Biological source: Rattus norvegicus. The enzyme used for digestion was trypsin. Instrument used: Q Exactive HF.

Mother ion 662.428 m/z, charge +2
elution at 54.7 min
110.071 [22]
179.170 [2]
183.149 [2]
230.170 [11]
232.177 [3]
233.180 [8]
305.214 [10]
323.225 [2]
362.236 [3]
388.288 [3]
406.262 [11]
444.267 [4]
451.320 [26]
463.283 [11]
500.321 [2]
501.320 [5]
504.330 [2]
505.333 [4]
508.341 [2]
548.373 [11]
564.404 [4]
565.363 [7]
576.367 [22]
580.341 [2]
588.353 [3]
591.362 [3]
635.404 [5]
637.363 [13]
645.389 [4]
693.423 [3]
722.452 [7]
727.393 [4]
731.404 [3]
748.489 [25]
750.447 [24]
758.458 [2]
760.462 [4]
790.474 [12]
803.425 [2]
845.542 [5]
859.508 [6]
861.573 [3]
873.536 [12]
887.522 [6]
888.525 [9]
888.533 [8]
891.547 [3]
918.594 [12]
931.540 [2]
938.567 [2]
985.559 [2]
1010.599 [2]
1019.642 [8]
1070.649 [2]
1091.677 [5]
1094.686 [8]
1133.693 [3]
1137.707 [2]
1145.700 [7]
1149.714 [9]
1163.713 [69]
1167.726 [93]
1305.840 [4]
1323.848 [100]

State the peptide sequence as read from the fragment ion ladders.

Precursor neutral mass is 1322.841 Da (m/z 662.428, charge state 2+).

The y series goes from the C-terminus, and its starting value is water plus a proton (19.018):
y1 451.320: +432.302 = K(+304.21)
y2 564.404: +113.084 = L/I
y4 748.489: +184.085 = maybe P + S; order not shown
y5 861.573: +113.084 = L/I
y6 918.594: +57.021 = G
Between the last y ion and the whole peptide (MH+): 405.25 = T with the terminal +304.21

b series | from N-terminus | start H+ (1.007):
b1 406.262: +405.255 = T with the terminal +304.21
b2 463.283: +57.021 = G
b3 576.367: +113.084 = L/I
b 873.536: +297.169 = a gap, left open
MH+ - H2O - last b ion: 432.30 = K(+304.21)

So far the sequence reads (tmtpro)-TGL[184.085 Da]LK(tmtpro), with masses in place of the unread parts. Any L could be I.

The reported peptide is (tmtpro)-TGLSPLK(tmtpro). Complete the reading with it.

184.085 = SP (calculated 184.085)
Peptide mass: 1322.842 Da (calculated).

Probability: 95%
Ions assigned: 305.214 -> whole tag, 406.262 -> b_1, 451.320 -> y_1, 463.283 -> b_2, 548.373 -> a_3, 564.404 -> y_2, 576.367 -> b_3, 645.389 -> b_4-H2O, 748.489 -> y_4, 845.542 -> a_6, 861.573 -> y_5, 873.536 -> b_6, 918.594 -> y_6, 1323.848 -> prec